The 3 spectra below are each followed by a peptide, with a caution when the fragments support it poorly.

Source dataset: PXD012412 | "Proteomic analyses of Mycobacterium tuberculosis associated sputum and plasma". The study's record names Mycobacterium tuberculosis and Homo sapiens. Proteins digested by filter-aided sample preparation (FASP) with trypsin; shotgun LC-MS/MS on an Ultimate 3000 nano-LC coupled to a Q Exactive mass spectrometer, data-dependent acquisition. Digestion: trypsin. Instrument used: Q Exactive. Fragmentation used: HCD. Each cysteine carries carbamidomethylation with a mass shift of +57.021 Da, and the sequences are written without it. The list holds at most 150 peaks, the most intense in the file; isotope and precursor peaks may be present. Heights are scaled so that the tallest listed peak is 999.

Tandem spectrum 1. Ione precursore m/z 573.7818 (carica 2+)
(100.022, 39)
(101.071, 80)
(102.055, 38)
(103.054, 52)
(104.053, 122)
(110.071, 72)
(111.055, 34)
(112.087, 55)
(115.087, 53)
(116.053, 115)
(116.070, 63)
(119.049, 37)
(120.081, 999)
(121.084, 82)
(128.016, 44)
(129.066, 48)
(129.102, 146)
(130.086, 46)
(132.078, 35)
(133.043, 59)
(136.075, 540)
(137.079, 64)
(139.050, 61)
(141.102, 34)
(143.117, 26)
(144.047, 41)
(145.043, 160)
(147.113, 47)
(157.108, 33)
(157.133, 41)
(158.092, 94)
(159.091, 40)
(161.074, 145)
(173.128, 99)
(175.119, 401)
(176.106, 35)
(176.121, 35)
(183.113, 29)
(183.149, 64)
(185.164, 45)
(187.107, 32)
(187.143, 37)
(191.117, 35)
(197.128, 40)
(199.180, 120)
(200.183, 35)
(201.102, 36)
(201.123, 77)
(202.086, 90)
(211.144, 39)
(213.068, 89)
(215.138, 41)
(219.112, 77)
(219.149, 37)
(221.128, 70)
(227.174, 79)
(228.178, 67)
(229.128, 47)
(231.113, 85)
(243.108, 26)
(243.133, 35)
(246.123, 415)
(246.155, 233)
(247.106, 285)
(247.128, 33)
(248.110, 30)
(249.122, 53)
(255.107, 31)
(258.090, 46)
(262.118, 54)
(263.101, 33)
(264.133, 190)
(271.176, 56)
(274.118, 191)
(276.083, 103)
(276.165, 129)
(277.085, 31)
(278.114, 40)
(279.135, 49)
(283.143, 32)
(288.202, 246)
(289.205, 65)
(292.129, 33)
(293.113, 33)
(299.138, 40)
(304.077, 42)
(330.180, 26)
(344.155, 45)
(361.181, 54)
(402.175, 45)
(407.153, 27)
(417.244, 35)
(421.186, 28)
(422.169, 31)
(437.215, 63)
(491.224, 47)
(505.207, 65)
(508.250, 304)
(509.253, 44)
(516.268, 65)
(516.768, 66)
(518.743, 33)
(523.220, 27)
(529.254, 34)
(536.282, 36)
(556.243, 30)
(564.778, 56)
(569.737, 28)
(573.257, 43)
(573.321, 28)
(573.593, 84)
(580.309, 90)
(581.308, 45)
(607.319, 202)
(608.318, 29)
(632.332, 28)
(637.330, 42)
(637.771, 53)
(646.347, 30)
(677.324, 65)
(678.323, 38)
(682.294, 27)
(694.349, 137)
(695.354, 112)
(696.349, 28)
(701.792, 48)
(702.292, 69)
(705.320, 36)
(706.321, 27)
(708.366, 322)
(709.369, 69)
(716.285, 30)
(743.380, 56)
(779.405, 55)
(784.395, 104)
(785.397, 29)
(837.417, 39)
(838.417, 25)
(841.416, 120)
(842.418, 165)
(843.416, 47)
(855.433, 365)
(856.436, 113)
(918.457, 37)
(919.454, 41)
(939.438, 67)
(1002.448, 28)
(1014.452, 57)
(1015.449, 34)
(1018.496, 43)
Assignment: QYFTVFDRA - 0.99
Mass error: -1.3 ppm; Share of listed intensity explained: 36%; Precursor neutral mass: 1145.549 Da
Fragment assignments: y2+ +RA 246.155 | y3+ +D 361.181 | y4+ +F 508.250 | y5+ +V 607.319 | y6+ +T 708.366 | y7+ +F 855.433 | y8+ +Y 1018.496 | b2+ +QY 292.129 | b8++ 529.254 | y2-NH3+ 229.128 | y3-NH3+ 344.155 | y4-NH3+ 491.224 | y7-H2O+ 837.417 | b2-H2O+ 274.118 | b3-H2O+ 421.186 | b3-NH3+ 422.169 | b4-NH3+ 523.220 | a1+ 101.071 | a2+ 264.133 | parent-H2O++ 564.778 | R-NH3 immonium 112.087 | F immonium 120.081 | Y immonium 136.075 | F immonium M+1 121.084 | Y immonium M+1 137.079 | y4+ M+1 509.253 | y5+ M+1 608.318 | y6+ M+1 709.369 | y7-H2O+ M+1 838.417 | y7+ M+1 856.436

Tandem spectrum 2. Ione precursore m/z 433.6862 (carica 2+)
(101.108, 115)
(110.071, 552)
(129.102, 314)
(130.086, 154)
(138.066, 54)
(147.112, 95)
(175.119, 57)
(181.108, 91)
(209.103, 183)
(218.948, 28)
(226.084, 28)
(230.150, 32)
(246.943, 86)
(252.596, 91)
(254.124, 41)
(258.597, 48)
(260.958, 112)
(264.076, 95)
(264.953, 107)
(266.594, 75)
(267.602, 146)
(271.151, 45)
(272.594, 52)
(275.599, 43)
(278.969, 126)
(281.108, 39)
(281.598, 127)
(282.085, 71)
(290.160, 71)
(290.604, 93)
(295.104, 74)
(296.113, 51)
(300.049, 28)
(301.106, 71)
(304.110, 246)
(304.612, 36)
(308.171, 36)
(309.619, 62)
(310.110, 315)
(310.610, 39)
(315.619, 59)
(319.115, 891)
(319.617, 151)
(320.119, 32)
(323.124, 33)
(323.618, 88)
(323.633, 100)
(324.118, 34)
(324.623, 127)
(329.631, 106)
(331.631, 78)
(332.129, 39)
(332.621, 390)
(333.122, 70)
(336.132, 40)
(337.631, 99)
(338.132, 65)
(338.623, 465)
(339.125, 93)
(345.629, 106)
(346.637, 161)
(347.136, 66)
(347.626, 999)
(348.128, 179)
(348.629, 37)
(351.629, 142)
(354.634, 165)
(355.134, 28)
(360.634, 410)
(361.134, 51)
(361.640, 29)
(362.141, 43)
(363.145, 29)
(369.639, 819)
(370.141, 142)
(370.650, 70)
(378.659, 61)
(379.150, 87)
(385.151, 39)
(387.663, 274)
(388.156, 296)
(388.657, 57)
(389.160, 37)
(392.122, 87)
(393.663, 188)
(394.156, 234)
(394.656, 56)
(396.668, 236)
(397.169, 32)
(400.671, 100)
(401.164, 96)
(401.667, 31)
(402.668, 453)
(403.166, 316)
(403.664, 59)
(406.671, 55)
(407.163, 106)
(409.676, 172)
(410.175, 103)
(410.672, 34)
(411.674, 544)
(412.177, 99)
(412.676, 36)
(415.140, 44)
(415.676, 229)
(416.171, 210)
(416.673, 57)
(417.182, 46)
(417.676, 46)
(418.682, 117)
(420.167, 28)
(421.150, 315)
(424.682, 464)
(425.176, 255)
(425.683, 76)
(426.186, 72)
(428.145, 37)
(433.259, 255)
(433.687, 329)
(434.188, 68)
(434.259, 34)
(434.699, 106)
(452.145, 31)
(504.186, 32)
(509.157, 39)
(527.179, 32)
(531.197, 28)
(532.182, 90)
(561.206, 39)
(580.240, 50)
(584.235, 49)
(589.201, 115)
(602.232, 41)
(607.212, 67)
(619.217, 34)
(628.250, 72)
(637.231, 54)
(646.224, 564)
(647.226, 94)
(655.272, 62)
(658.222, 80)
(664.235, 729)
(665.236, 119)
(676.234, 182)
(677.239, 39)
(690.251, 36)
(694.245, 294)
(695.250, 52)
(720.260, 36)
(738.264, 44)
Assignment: unassigned
Precursor neutral mass: 865.358 Da

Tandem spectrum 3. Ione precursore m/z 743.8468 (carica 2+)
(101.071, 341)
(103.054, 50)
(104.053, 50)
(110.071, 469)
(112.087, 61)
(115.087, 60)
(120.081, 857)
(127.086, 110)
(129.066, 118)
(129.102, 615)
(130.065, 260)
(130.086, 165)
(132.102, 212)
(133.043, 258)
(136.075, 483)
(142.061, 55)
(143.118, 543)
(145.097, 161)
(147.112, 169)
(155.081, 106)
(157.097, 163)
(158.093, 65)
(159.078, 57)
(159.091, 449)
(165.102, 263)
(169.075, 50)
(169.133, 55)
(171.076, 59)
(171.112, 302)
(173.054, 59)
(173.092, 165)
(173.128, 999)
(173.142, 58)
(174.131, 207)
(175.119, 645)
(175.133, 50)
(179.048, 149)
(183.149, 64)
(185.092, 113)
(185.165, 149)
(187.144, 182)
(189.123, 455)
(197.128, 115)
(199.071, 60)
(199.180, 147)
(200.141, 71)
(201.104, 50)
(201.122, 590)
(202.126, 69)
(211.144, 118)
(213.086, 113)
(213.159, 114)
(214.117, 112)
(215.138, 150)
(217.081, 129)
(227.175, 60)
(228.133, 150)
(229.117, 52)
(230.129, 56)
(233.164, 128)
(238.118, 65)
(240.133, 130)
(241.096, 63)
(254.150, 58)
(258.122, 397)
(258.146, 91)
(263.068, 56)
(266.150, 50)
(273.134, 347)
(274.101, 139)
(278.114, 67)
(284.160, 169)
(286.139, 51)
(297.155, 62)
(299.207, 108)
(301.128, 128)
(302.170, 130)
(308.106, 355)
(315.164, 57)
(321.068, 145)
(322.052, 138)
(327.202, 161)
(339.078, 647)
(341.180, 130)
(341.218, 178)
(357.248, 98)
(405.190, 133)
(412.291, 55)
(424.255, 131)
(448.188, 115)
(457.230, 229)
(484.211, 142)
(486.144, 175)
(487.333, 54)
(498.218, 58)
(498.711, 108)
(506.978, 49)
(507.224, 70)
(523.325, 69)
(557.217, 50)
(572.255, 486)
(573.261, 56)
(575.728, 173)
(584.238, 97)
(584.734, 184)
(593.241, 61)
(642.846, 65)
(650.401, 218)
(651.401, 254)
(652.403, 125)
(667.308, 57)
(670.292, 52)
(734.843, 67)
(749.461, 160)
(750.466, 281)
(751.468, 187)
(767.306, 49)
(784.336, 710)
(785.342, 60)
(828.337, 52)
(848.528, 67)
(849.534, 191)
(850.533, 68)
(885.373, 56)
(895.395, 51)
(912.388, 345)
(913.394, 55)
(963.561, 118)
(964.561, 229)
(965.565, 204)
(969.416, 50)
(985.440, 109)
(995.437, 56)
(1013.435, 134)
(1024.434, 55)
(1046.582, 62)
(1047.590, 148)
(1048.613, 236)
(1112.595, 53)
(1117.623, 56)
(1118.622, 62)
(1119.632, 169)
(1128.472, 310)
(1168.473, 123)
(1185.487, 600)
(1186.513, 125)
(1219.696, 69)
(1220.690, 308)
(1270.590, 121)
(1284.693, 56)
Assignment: NWRDPDQTDGLGL - 0.99
Mass error: -3.9 ppm; Share of listed intensity explained: 28%; Precursor neutral mass: 1485.679 Da
Fragment assignments: y1+ +L 132.102 | y2+ +G 189.123 | b2+ +NW 301.128 | b3+ +R 457.230 | b4+ +D 572.255 | b6+ +PD 784.336 | b7+ +Q 912.388 | b8+ +T 1013.435 | b8++ 507.224 | b9+ +D 1128.472 | b10+ +G 1185.487 | y2-H2O+ 171.112 | y4-H2O+ 341.218 | b6-NH3+ 767.306 | b7-NH3++ 448.188 | b8-H2O+ 995.437 | b8-H2O++ 498.218 | b8-NH3++ 498.711 | b10-NH3+ 1168.473 | b10-H2O++ 584.238 | b10-NH3++ 584.734 | a2+ 273.134 | a8+ 985.440 | parent-H2O++ 734.843 | int(GLG) 228.133 | int(TDG) 274.101 | int(DGL) 286.139 | int(RDPD) 484.211 | int(PDQTD) 557.217 | Q immonium 101.071 | R-NH3 immonium 112.087 | W immonium 159.091 | b4+ M+1 573.261 | b6+ M+1 785.342 | b7+ M+1 913.394